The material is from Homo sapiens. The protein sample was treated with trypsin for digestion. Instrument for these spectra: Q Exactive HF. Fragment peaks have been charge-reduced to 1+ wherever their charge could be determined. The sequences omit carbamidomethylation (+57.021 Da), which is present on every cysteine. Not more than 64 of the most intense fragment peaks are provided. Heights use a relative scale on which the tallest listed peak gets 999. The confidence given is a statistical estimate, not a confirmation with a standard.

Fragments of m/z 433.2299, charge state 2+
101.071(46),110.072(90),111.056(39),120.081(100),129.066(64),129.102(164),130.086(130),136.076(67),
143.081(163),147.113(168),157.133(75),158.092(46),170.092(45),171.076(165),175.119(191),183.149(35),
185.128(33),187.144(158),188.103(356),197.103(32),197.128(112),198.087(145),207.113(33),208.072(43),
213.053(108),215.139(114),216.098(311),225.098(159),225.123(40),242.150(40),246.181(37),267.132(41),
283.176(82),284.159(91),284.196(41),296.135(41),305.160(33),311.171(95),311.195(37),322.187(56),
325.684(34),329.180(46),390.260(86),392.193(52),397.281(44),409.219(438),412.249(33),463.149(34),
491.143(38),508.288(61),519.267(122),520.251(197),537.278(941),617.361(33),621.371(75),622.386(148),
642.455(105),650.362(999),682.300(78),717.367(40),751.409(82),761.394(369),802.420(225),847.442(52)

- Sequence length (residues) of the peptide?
  The peptide is 7 residues long.

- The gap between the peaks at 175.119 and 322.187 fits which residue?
  Gap of 147.068 observed, consistent with residue mass 147.068 for phenylalanine (F).

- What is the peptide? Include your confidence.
  NTLQSFR (99%)

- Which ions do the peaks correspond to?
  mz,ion
175.119,y1 +R
322.187,y2 +F
409.219,y3 +S
537.278,y4 +Q
650.362,y5 +L
325.684,y5^2+
751.409,y6 +T
216.098,b2 +NT
329.180,b3 +L
158.092,y1-NH3
305.160,y2-NH3
392.193,y3-NH3
519.267,y4-H2O
520.251,y4-NH3
198.087,b2-H2O
311.171,b3-H2O
188.103,a2
187.144,internal-TL-CO
197.128,internal-TL-H2O
215.139,internal-TL
242.150,internal-LQ
101.071,Imm-Q
120.081,Imm-F